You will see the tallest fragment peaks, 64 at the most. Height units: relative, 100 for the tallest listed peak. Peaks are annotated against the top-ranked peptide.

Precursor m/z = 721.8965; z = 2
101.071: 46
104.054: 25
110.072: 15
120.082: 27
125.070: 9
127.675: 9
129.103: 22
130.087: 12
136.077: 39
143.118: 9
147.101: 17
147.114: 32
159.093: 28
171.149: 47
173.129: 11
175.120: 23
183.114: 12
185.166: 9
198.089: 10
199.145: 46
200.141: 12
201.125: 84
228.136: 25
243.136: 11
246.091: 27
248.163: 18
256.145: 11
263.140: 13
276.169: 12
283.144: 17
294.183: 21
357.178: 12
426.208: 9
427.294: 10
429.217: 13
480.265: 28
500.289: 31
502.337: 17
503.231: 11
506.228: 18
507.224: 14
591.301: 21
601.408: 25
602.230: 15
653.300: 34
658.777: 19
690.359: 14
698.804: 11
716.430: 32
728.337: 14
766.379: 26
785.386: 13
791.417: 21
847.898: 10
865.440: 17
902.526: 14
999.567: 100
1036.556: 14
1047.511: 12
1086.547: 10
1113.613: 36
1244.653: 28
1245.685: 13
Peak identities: {"104.054": "imm M", "159.093": "imm W", "171.149": "a2", "175.120": "y1", "199.145": "b2", "276.169": "y2", "427.294": "int(VILT)", "500.289": "y8^2", "502.337": "y4", "601.408": "y5", "716.430": "y6", "902.526": "y7", "999.567": "y8", "1113.613": "y9", "1244.653": "y10"}
ID: VVMNPWDVILTR (secure, 99%)
Mods: none; Formula: C66H107N17O17S; Theoretical neutral mass: 1441.7752 Da; Share of listed intensity explained: 35%; Backbone bonds with an ion: 9 of 11; Organism: Saccharomyces cerevisiae; Cleavage: one end was not made by the enzyme

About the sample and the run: Source organism: Saccharomyces cerevisiae. Experimental condition: material: mitochondria; genotype: fmp40 deletion; method: Orbitrap Exploris 480, DDA positive mode. The protease here was trypsin. Precursors were fragmented using HCD.